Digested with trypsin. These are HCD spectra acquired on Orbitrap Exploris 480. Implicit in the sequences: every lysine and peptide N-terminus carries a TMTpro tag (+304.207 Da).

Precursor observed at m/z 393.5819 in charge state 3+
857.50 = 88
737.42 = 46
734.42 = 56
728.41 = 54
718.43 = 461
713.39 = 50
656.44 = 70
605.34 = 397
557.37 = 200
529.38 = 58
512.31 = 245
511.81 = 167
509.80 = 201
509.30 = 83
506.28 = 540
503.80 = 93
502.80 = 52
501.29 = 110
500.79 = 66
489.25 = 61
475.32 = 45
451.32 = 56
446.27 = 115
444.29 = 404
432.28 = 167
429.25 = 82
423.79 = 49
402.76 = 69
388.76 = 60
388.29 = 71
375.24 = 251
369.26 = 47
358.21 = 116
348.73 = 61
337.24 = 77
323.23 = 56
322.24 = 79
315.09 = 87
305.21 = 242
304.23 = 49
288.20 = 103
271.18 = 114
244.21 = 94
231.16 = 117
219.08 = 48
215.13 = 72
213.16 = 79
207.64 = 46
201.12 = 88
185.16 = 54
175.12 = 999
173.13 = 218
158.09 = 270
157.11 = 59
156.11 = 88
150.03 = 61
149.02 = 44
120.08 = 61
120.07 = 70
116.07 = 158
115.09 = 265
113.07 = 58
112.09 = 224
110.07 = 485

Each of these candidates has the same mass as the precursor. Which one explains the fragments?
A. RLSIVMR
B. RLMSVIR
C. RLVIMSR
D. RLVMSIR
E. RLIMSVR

Candidate D. b and y ions matched: 4 for A, 6 for B, 6 for C, 10 for D and 4 for E.

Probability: 99%
Assignments:
  112.09 imm(R-NH3)
  157.11 y1-H2O+
  158.09 y1-NH3+
  173.13 internal SI-CO
  175.12 y1+
  185.16 internal LV-CO
  201.12 internal SI
  213.16 internal LV
  219.08 internal MS
  231.16 b1++
  271.18 y2-NH3+
  288.20 y2+
  305.21 tag ion
  337.24 b3++
  358.21 y3-NH3+
  375.24 y3+
  402.76 b4++
  446.27 b5++
  489.25 y4-NH3+
  506.28 y4+
  557.37 b2-NH3+
  605.34 y5+
  656.44 b3-NH3+
  718.43 y6+